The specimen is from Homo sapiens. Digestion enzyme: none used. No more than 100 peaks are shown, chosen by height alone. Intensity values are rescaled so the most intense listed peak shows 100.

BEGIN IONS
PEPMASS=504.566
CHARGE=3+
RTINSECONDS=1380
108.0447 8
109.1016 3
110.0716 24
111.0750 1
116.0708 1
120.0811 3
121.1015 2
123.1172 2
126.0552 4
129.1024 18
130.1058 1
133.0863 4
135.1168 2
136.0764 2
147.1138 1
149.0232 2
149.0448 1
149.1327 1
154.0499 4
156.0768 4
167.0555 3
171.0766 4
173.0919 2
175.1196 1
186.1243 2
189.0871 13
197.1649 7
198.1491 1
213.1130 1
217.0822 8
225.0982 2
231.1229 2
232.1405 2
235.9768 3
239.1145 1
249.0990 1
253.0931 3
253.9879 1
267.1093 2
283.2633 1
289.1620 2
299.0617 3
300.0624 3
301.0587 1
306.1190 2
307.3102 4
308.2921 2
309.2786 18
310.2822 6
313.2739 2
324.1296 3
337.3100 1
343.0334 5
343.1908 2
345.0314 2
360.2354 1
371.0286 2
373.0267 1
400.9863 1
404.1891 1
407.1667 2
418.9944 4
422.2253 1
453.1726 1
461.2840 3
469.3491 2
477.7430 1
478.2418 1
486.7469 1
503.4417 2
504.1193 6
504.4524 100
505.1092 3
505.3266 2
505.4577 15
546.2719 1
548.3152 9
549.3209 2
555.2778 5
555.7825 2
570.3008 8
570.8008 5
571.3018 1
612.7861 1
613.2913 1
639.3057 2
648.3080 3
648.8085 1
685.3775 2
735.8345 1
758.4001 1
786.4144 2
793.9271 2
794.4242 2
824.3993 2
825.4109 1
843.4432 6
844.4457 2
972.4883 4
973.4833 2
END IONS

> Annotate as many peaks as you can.
  110.07 immonium H
  111.08 immonium H 13C
  189.09 a2
  217.08 b2
  232.14 y2
  324.13 int ADH
  343.19 y6^2
  360.24 y3
  422.23 y8^2
  453.17 int EADH
  461.28 y4
  477.74 y9-H2O^2
  478.24 y9-H2O^2 13C
  486.75 y9^2
  546.27 y10-H2O^2
  548.32 y5
  549.32 y5 13C
  555.28 y10^2
  555.78 y10^2 13C
  612.79 y11^2
  613.29 y11^2 13C
  639.31 y12-H2O^2
  648.31 y12^2
  648.81 y12^2 13C
  685.38 y6
  786.41 y7
  843.44 y8
  844.45 y8 13C
  972.49 y9
  973.48 y9 13C

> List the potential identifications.
SEADHEGTHSTKRG, secure, 99%

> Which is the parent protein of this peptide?
Fibrinogen alpha chain (FGA, P02671), residues 609 to 622.

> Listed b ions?
b2.

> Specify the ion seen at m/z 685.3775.
At m/z 685.3775 the ion is y6, which denotes the last 6 residues (HSTKRG), charge 1+.